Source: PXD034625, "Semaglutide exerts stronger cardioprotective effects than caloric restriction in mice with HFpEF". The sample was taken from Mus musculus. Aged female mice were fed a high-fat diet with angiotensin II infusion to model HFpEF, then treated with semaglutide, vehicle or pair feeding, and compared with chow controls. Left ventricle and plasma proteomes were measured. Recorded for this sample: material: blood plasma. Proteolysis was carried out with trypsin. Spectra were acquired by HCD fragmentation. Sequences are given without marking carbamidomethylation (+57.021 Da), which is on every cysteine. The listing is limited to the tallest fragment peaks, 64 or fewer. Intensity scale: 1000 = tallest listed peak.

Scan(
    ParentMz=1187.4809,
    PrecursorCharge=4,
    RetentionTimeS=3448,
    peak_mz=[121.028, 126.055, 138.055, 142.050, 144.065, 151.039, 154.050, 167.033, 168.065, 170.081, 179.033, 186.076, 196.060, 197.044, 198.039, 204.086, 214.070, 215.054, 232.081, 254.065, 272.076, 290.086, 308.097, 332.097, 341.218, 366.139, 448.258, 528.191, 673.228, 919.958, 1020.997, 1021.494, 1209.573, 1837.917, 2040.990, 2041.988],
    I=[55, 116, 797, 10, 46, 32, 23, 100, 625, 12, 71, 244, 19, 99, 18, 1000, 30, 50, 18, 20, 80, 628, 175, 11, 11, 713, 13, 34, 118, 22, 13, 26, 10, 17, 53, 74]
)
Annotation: none
Peptide matches: no confident match
Observed mass: 4745.894 Da